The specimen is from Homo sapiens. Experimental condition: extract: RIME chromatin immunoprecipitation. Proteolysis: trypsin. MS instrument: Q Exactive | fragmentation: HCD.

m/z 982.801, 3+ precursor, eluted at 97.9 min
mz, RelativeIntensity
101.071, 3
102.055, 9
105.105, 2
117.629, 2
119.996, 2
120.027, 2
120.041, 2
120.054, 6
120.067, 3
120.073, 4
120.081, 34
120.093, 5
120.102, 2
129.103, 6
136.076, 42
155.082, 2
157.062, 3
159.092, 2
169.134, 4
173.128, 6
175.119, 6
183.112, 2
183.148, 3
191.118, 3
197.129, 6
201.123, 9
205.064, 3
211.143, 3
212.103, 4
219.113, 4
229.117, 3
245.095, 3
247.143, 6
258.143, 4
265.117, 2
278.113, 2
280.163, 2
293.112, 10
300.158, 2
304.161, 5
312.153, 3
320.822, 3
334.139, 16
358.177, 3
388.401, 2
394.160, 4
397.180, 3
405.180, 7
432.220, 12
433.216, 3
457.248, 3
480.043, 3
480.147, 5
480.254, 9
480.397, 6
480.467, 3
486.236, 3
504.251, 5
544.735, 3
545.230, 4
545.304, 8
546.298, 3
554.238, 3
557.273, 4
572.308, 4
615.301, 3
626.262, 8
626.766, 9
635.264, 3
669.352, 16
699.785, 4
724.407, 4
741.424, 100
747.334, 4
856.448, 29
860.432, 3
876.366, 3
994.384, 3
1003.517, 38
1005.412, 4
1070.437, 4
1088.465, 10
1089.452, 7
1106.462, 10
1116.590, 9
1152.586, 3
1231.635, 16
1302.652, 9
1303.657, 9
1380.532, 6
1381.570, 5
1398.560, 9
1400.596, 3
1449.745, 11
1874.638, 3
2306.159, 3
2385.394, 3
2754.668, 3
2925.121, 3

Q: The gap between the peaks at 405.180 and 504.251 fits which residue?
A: Subtraction gives 99.071, which matches the residue mass of valine (V) (99.068).

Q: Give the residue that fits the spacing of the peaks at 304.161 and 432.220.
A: Peak-to-peak difference 128.059; matches glutamine (Q), residue mass 128.059.

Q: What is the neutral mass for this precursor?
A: Mass (neutral) 2945.381 Da, computed as (m/z − 1.00728) × 3.

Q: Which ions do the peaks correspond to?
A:
175.119,y1
304.161,y2
432.220,y3
545.304,y4
741.424,y6
856.448,y7
1003.517,y8
1116.590,y9
1231.635,y10
1302.652,y11
1449.745,y12
201.123,b2
258.143,b3
405.180,b4
504.251,b5
747.334,b8
876.366,b9
1005.412,b10
1106.462,b11
1398.560,b13
724.407,y6-NH3
183.112,b2-H2O
486.236,b5-H2O
557.273,b6-H2O
1088.465,b11-H2O
173.128,a2
169.134,internal PV-CO
191.118,internal FA-CO
197.129,internal PV
205.064,internal GM[Oxidation]
219.113,internal FA
229.117,internal EV
247.143,internal VF
265.117,internal TY
293.112,internal YE
312.153,internal DPV
334.139,internal FAD
394.160,internal ETY
101.071,imm. Q
102.055,imm. E
120.081,imm. F
136.076,imm. Y
1303.657,y11 isotope

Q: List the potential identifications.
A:
1. TVGM[Oxidation]VAGDEETYEVFADLFDPVIQER [99%]